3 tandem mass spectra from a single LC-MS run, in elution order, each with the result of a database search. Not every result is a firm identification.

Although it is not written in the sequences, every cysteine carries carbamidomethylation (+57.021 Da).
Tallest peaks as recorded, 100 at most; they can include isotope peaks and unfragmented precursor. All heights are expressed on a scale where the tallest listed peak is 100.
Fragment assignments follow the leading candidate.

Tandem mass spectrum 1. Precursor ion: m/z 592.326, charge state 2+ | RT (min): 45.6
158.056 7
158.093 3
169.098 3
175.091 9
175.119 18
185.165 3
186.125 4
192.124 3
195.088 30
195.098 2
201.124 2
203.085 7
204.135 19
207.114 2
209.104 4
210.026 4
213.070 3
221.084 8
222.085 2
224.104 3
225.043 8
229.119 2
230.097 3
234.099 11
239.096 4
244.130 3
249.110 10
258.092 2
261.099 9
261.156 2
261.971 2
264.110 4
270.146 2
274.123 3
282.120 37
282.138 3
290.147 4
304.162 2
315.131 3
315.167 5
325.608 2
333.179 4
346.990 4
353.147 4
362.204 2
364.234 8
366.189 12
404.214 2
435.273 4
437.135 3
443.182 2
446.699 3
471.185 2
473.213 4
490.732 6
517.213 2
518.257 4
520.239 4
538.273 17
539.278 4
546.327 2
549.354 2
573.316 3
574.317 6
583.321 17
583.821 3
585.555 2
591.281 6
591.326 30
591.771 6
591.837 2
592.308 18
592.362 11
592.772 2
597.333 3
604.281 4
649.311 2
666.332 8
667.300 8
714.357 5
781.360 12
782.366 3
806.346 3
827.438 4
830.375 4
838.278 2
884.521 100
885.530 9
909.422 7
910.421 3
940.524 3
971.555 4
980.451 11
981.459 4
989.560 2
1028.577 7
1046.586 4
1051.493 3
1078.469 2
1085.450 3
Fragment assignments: 175.12 y1 | 290.15 y2 | 714.36 y6 | 827.44 y7 | 940.52 y8 | 244.13 b3 | 158.09 y1-NH3 | 583.32 p-H2O^2 | 583.82 p-H2O^2 13C
Ranking: {"SGVLIKE(-h2o)ANDR": 0.25}

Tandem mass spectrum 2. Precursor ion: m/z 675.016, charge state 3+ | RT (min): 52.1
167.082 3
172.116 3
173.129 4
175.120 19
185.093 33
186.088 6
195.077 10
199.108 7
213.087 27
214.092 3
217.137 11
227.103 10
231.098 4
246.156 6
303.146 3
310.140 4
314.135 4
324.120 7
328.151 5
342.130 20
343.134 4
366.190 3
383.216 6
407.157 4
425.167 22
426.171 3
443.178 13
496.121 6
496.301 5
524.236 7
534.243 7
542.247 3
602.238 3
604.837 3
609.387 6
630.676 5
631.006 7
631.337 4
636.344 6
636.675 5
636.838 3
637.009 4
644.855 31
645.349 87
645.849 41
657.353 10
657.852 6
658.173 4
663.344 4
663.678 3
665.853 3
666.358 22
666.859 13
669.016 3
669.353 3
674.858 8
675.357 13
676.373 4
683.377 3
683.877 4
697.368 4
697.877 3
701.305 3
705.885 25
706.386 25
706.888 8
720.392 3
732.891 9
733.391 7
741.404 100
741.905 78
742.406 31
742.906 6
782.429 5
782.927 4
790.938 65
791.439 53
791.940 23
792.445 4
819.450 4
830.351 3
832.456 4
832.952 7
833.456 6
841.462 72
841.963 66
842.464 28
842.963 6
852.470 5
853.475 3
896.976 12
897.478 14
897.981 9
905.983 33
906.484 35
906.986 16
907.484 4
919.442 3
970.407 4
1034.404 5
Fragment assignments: 175.12 y1 | 246.16 y2 | 383.22 y3 | 496.30 y4 | 609.39 y5 | 852.47 y7 | 705.89 y11^2 | 741.40 y12^2 | 790.94 y13^2 | 841.46 y14^2 | 905.98 y15^2 | 636.68 y16^3 | 213.09 b2 | 342.13 b3 | 443.18 b4 | 542.25 b5 | 366.19 y3-NH3 | 697.37 y11-NH3^2 | 732.89 y12-NH3^2 | 782.43 y13-NH3^2 | 832.46 y14-H2O^2 | 832.95 y14-NH3^2 | 896.98 y15-H2O^2 | 195.08 b2-H2O | 324.12 b3-H2O | 425.17 b4-H2O | 524.24 b5-H2O | 185.09 a2 | 314.14 a3 | 669.02 p-H2O^3 | 199.11 internal PE-CO | 227.10 internal PE | 231.10 internal ET | 310.14 internal PET-H2O | 328.15 internal PET | 214.09 b2 13C | 343.13 b3 13C | 426.17 b4-H2O 13C | 637.01 y16^3 13C | 669.35 p-H2O^3 13C | 706.39 y11^2 13C | 706.89 y11^2 13C2 | 733.39 y12-NH3^2 13C | 741.91 y12^2 13C | 742.41 y12^2 13C2 | 742.91 y12^2 13C3 | 782.93 y13-NH3^2 13C | 791.44 y13^2 13C | 791.94 y13^2 13C2 | 792.45 y13^2 13C3 | 833.46 y14-NH3^2 13C | 841.96 y14^2 13C | 842.46 y14^2 13C2 | 842.96 y14^2 13C3 | 853.48 y7 13C | 897.48 y15-H2O^2 13C | 897.98 y15-H2O^2 13C2 | 906.48 y15^2 13C | 906.99 y15^2 13C2 | 907.48 y15^2 13C3
Ranking: {"DPETVAKYRE(-h2o)NELLHAR": 0.80}

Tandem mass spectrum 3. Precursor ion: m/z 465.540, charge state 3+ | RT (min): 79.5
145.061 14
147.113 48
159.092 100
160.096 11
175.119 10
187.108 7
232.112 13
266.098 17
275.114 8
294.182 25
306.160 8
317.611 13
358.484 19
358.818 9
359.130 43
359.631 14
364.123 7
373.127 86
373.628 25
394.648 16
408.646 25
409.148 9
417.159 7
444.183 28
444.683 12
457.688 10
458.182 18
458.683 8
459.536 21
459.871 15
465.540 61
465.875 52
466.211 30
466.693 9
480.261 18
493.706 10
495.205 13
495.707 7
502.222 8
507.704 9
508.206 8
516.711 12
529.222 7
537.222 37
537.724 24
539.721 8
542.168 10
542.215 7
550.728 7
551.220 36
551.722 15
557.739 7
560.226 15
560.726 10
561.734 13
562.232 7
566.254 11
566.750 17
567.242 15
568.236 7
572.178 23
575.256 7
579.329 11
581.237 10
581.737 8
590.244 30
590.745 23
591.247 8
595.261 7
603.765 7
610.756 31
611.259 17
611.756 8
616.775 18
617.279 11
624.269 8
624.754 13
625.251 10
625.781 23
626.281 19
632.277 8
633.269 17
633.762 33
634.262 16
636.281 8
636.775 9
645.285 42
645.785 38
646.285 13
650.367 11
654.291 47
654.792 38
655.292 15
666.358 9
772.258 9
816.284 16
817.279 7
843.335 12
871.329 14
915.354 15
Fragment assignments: 147.11 y1 | 294.18 y2 | 480.26 y3 | 579.33 y4 | 650.37 y5 | 575.26 y9^2 | 625.78 y10^2 | 654.29 y11^2 | 145.06 b2 | 816.28 b8 | 915.35 b9 | 502.22 y8-H2O^2 | 566.25 y9-H2O^2 | 616.78 y10-H2O^2 | 645.29 y11-H2O^2 | 459.54 p-H2O^3 | 465.54 p^3 | 159.09 imm W | 160.10 imm W 13C | 459.87 p-H2O^3 13C | 465.88 p^3 13C | 466.21 p^3 13C2 | 617.28 y10-H2O^2 13C | 626.28 y10^2 13C | 645.79 y11-H2O^2 13C | 646.29 y11-H2O^2 13C2 | 654.79 y11^2 13C | 655.29 y11^2 13C2
Ranking: {"SGTQFGEAVWFK plus a calcium ion in place of two protons (+37.947 Da), site not determined": 0.90}

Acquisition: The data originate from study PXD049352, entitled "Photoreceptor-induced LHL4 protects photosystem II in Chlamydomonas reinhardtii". Sample organism: Chlamydomonas reinhardtii. Digestion protease: trypsin. The instrument in this experiment was Orbitrap Exploris 480.